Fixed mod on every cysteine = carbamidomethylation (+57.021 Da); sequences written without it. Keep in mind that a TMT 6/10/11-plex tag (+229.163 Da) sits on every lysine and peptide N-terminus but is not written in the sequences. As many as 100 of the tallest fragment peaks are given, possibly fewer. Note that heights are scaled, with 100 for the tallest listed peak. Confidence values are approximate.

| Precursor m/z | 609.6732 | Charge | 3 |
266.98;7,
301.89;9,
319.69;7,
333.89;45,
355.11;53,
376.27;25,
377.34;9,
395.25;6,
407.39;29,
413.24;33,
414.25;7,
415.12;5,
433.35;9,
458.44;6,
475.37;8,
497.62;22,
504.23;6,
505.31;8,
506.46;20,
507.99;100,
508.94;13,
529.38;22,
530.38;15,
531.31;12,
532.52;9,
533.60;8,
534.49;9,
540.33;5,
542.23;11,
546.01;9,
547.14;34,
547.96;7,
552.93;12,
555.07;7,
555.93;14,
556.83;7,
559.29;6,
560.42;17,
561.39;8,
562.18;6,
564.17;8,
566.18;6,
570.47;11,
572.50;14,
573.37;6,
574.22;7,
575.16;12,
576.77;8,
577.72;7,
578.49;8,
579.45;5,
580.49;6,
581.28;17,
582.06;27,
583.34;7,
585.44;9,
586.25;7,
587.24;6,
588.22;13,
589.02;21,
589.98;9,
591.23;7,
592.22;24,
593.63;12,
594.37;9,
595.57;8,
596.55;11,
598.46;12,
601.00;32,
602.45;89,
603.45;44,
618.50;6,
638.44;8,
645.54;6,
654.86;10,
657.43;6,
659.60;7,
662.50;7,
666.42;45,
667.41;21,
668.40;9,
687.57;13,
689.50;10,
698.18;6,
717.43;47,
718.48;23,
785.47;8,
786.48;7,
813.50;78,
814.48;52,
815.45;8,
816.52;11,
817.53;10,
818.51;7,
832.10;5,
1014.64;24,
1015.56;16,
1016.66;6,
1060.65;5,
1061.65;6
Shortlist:
1) DLAHFPTVDPEK (confident, 99%)
Formula: C78[13C]8H133N17[15N]2O24
Precursor error: -0.1 ppm
Matched intensity: 49%
Precursor neutral mass: 1825.998 Da
Order not fixed by the main ion series: D1-L2, P6-T7
Ion assignments:
m/z 301.89: y(3)++
m/z 333.89: b(4)++
m/z 376.27: y(1)
m/z 377.34: y(1) iso1
m/z 407.39: b(5)++
m/z 458.44: b(2)
m/z 505.31: y(2)
m/z 506.46: b(7)++
m/z 507.99: y(7)++
m/z 529.38: b(3)
m/z 555.93: b(8)++
m/z 581.28: y(8)++
m/z 585.44: y(3)-NH3
m/z 602.45: y(3)
m/z 603.45: y(3) iso1
m/z 638.44: a(4)
m/z 666.42: b(4)
m/z 667.41: b(4) iso1
m/z 717.43: y(4)
m/z 718.48: y(4) iso1
m/z 785.47: a(5)
m/z 813.50: b(5)
m/z 814.48: b(5) iso1
m/z 816.52: y(5)
m/z 1014.64: y(7)
m/z 1015.56: y(7) iso1

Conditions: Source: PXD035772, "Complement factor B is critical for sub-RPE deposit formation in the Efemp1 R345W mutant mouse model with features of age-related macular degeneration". The sample was taken from Mus musculus. Digested with trypsin. Spectra were recorded on Orbitrap Fusion Lumos using CID fragmentation. Fragments were measured at unit resolution, so match them within 0.5 m/z.